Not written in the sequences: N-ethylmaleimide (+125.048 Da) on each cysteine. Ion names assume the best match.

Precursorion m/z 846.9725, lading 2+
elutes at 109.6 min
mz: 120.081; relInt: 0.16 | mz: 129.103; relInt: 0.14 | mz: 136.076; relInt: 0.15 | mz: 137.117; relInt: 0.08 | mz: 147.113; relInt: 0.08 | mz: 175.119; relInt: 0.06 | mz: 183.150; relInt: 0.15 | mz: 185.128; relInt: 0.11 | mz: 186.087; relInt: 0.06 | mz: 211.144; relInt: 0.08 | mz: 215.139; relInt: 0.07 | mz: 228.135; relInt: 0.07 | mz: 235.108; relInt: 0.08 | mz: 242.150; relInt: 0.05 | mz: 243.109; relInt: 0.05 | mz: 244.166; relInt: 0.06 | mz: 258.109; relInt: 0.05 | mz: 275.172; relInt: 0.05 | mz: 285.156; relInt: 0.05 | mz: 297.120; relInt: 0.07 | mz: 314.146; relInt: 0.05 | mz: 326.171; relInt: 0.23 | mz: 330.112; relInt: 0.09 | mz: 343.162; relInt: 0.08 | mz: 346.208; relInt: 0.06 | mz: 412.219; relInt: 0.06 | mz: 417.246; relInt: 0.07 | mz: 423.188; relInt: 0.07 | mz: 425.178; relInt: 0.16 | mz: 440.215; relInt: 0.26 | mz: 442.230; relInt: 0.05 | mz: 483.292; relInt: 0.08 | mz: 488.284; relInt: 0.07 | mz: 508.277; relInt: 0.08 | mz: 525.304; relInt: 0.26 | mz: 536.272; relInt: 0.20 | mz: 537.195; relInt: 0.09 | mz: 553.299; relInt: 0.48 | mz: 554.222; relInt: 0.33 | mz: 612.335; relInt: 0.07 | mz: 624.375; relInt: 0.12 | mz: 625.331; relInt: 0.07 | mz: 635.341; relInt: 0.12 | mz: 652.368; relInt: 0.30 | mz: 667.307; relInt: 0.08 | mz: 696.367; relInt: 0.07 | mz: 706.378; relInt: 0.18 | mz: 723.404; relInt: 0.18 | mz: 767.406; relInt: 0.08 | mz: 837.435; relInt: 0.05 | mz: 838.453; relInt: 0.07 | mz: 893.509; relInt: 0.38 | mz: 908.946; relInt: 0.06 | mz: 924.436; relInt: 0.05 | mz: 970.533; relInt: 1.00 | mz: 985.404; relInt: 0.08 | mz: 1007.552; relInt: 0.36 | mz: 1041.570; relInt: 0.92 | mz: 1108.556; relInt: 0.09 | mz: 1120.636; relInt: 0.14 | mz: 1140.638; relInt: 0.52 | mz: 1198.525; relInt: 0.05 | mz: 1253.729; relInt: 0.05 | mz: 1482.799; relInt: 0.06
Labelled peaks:
  970.533 y12
  1041.570 y13
  1140.638 y14
  553.299 b5
  652.368 b6
  440.215 b4
  525.304 a5
  326.171 b3
  536.272 b5-NH3
  706.378 b7-NH3
  723.404 b7
  183.150 a2
  129.103 y1-H2O
  635.341 b6-NH3
  624.375 a6
  343.162 internal LDN
  211.144 b2
  147.113 y1
  838.453 p-NH3^2
  228.135 internal NL
  423.188 b4-NH3
  417.246 y5
  488.284 y6
  412.219 a4
  346.208 y4
  1482.799 y17
  275.172 y3
  1253.729 y15
  285.156 internal AAAA
  442.230 internal DNLV
Plausible peptides:
- PLDNLVAPTAAAAAAAAGK | 0.99
PTMs: none; Chemical formula: C74H125N21O24; Theoretical neutral mass: 1691.9206 Da; Precursor error: +5.8 ppm; Share of listed intensity explained: 63%; Backbone bonds with an ion: 11 of 18; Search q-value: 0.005; From protein: LD07162p (vig, Q9V426); Protein positions: 21-39; Organism: Drosophila melanogaster; Precursor neutral mass: 1691.930 Da; Order not fixed by the main ion series: P1-L2, P8-A13, A17-G18

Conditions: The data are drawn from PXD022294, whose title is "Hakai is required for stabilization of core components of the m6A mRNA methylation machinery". The sample under study is from Drosophila melanogaster. The sample: strain: S2R+; material: cells; silac mix: Hakai knockdown (heavy) vs lacZ control knockdown (light), forward. Digest: trypsin. How were the spectra acquired? On Q Exactive Plus, using HCD.